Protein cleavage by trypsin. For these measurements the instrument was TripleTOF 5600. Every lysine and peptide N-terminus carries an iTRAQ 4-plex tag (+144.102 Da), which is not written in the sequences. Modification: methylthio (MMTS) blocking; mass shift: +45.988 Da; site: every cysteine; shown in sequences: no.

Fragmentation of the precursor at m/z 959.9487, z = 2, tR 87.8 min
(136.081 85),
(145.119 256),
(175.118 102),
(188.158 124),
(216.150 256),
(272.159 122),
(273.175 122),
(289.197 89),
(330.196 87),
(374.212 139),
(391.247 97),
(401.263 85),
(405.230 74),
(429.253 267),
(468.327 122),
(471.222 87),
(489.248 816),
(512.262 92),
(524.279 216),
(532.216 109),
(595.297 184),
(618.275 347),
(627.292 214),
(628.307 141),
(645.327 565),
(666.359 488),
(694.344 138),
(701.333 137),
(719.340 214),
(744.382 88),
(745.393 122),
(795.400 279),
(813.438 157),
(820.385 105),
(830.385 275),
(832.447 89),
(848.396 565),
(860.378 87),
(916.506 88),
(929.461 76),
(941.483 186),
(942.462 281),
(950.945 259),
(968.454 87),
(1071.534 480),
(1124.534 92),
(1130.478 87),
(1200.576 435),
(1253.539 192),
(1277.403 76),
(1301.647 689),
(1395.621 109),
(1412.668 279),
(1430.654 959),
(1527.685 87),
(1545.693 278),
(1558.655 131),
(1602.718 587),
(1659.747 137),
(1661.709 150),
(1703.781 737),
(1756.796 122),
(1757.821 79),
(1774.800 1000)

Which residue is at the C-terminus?
Arginine, i.e. R.

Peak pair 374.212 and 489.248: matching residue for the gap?
Observed 115.036, residue mass 115.027, matched to aspartate (D).

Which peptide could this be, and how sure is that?
1. ATGDETELYEAAYSVR - high, 99%

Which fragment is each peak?
175.118 y1, 216.150 b1, 289.197 a2, 374.212 b3, 471.222 y8-NH3(2+), 489.248 b4, 524.279 y4, 618.275 b5, 666.359 y6, 701.333 b6-H2O, 719.340 b6, 795.400 y7, 950.945 precursor-H2O(2+), 1071.534 y9, 1124.534 b9, 1200.576 y10, 1253.539 b10, 1301.647 y11, 1395.621 b12, 1412.668 y12-H2O, 1430.654 y12, 1527.685 y13-H2O, 1545.693 y13, 1602.718 y14, 1703.781 y15

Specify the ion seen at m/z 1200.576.
That's y10 at m/z 1200.576, in other words the last 10 residues (ELYEAAYSVR), charge 1+.

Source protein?
CbbQ (cbbQ, Q9APC6), residues 18 to 33 (other genes whose proteins hold it: 1).

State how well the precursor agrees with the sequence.
Computed m/z 959.9612, giving -13.0 ppm error.